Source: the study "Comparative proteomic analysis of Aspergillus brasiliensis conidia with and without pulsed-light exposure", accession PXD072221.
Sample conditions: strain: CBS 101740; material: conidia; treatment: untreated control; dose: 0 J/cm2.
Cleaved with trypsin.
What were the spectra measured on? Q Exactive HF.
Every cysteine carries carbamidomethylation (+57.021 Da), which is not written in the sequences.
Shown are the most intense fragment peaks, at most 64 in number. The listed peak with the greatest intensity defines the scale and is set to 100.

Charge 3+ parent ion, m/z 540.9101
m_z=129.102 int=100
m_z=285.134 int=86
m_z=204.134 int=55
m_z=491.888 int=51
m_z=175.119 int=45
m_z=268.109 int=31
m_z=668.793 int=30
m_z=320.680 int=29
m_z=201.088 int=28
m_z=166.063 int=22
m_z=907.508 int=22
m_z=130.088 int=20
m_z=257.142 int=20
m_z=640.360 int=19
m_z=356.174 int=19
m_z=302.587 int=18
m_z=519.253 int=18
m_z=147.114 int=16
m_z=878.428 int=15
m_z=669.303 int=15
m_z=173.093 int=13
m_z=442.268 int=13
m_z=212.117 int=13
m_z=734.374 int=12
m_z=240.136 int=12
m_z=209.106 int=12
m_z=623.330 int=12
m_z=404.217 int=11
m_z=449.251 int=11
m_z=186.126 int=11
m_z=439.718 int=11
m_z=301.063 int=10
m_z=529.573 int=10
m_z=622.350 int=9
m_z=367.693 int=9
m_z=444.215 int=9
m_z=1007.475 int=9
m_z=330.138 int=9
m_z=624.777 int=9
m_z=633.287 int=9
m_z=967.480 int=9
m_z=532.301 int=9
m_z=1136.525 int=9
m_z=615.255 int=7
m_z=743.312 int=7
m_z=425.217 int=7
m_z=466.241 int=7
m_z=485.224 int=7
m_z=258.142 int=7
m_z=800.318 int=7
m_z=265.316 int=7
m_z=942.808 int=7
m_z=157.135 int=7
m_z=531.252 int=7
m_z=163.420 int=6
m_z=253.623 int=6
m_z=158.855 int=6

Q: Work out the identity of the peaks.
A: 129.10 (y1-H2O); 285.13 (b2); 204.13 (y2); 491.89 (y14+++); 668.79 (y13++); 130.09 (y1-NH3); 257.14 (a2); 356.17 (b3); 519.25 (y5); 147.11 (y1); 878.43 (y9); 734.37 (y7); 404.22 (y4); 186.13 (y2-H2O); 439.72 (y9++); 367.69 (y7++); 444.22 (int. KDAE); 1007.48 (y10); 624.78 (y12-NH3++); 633.29 (y12++); 1136.53 (y11); 743.31 (b6); 485.22 (b4); 800.32 (b7)

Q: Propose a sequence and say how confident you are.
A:
  FHAEEEGSSKDAEGK (prob. 99%)